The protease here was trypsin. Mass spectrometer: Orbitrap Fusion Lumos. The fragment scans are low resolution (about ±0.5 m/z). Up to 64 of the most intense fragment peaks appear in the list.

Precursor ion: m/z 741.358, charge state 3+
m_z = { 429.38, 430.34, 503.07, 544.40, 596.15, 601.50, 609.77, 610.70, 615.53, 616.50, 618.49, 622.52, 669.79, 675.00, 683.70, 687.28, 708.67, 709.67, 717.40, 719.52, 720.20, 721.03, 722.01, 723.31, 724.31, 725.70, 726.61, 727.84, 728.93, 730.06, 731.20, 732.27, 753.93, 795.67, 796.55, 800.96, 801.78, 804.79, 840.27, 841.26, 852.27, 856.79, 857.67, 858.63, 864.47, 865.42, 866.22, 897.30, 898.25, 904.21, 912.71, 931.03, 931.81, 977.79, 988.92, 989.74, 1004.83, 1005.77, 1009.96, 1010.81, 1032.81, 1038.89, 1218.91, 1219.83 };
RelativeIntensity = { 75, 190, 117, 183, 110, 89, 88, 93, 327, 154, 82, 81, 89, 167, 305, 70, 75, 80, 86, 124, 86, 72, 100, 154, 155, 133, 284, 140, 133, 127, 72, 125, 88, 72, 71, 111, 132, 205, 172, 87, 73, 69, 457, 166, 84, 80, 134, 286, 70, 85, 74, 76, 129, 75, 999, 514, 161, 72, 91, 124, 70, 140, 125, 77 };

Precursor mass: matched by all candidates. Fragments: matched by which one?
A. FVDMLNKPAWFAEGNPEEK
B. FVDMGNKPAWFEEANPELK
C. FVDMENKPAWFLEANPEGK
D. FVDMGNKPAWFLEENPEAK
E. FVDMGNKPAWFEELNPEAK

Result: C, FVDMENKPAWFLEANPEGK.

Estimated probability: 99%
Ion assignments: 429.38 (y(8)++), 430.34 (y(4)), 503.07 (y(9)++), 544.40 (y(5)), 596.15 (y(10)++), 615.53 (y(6)), 616.50 (y(6) isotope), 622.52 (b(5)), 683.70 (b(11)++), 719.52 (b(6)-NH3), 726.61 (y(7)-H2O), 795.67 (b(13)-H2O++), 800.96 (y(14)++), 804.79 (b(13)++), 840.27 (b(14)++), 856.79 (y(15)-H2O++), 857.67 (y(8)), 858.63 (y(8) isotope), 864.47 (b(7)), 897.30 (b(15)++), 931.03 (y(16)++), 988.92 (y(17)++), 1004.83 (y(9)), 1005.77 (y(9) isotope), 1032.81 (b(9)), 1038.89 (b(18)++), 1218.91 (b(10)), 1219.83 (b(10) isotope)